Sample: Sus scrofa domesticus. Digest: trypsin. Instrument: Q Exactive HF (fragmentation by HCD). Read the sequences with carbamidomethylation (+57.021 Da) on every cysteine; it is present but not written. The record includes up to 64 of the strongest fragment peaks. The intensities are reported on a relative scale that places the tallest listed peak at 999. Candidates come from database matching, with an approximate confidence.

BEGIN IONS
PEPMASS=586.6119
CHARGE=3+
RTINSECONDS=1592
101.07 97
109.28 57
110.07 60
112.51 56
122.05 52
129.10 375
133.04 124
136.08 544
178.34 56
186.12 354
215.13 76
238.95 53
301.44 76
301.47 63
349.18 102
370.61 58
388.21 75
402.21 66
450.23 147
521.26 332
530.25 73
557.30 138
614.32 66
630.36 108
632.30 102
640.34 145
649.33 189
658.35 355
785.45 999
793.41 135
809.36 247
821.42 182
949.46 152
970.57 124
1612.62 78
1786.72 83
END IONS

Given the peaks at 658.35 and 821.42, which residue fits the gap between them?
Difference 163.07, in line with tyrosine (Y) (residue mass 163.06).

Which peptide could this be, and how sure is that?
REITGTYQCQATSSR
P(correct): 99%
Next best: n/a

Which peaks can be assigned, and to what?
| m/z | ion |
|---|---|
| 101.07 | Imm-Q |
| 133.04 | Imm-C(cam) |
| 136.08 | Imm-Y |
| 349.18 | y(3)+ |
| 402.21 | b(7)-H2O++ |
| 450.23 | y(4)+ |
| 521.26 | y(5)+ |
| 557.30 | b(5)+ |
| 630.36 | a(6)+ |
| 632.30 | y(6)-NH3+ |
| 640.34 | b(6)-H2O+ |
| 649.33 | y(6)+ |
| 658.35 | b(6)+ |
| 793.41 | a(7)+ |
| 809.36 | y(7)+ |
| 821.42 | b(7)+ |
| 949.46 | b(8)+ |

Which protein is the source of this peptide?
Intercellular adhesion molecule 1 (ICAM1, A0A4X1V553), residues 462 to 476; it is shared, with other genes numbering 3.